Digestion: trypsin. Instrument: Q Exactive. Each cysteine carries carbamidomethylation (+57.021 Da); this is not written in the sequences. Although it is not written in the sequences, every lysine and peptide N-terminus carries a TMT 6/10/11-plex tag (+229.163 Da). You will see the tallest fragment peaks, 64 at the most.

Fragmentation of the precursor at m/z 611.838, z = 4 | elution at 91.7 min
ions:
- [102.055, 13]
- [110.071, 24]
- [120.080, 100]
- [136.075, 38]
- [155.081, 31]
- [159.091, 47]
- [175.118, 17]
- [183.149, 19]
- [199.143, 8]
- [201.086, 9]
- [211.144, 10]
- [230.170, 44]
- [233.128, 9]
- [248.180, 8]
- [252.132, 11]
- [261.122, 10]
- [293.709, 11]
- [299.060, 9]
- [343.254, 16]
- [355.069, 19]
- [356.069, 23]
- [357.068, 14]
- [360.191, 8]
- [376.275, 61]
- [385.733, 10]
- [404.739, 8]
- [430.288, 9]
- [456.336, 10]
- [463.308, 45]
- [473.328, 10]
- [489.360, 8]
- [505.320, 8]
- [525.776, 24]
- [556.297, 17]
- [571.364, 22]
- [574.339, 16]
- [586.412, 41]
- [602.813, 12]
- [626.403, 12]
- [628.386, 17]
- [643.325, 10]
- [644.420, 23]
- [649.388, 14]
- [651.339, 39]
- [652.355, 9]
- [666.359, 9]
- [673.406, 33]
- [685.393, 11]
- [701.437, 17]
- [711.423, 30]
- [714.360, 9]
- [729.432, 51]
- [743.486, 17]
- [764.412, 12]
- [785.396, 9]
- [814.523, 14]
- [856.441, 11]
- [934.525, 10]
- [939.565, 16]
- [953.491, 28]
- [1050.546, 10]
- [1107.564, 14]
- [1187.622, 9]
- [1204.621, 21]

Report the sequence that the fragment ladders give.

For precursor m/z 611.838 and charge 4+: neutral mass 2443.323 Da.

y fragments, read from the C-terminus, starting with one water and one proton (19.018):
y1 175.118: +156.100 = R
y(n) 556.297: +381.179 = an open gap
y(n) 643.325: +87.028 = S
y(n) 714.360: +71.035 = A
y(n) 785.396: +71.036 = A
y(n) 856.441: +71.045 = A
y(n) 953.491: +97.050 = P
y(n) 1050.546: +97.055 = P
y(n) 1107.564: +57.018 = G
y(n) 1204.621: +97.057 = P
What remains between the final y ion and the whole peptide (MH+)? 1239.71 = an open gap

b series, reading in from the N-terminus, initial value a proton (1.007):
b1 343.254: +342.247 = L/I with the terminal +229.16
b2 456.336: +113.082 = L/I
b3 571.364: +115.028 = tentatively D
b4 628.386: +57.022 = G
b5 729.432: +101.046 = T
b7 939.565: +210.133 = maybe L/I + P; order not shown

The complement of y 1204.621 lies 301.15 from b 939.565: an open gap

The steps fix LL[115.028]GT[210.133][301.15]PGPPAAAS[381.179]R, where a mass stands for residues that they leave open. L = Leu or Ile.

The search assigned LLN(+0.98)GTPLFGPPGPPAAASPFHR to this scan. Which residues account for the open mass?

The gap of 115.028 is N(+0.98), calculated 115.027.
The gap of 210.133 is PL, calculated 210.137.
The gap of 301.15 is FGP, calculated 301.143.
The gap of 381.179 is PFH, calculated 381.180.
Its calculated mass is 2443.322 Da, and the precursor gives 2443.323.

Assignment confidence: 0.99
What each peak is: {"110.07": "Imm-H", "120.08": "Imm-F", "155.08": "internal-GP", "175.12": "y1", "183.15": "internal-PL-CO", "211.14": "internal-PL", "230.17": "whole tag", "252.13": "internal-GPP", "343.25": "b1", "456.34": "b2", "525.78": "y10++", "556.30": "y4", "571.36": "b3", "602.81": "y12++", "628.39": "b4", "643.33": "y5", "651.34": "y13++", "701.44": "a5", "711.42": "b5-H2O", "714.36": "y6", "729.43": "b5", "785.40": "y7", "856.44": "y8", "939.57": "b7", "953.49": "y9", "1050.55": "y10", "1107.56": "y11", "1204.62": "y12"}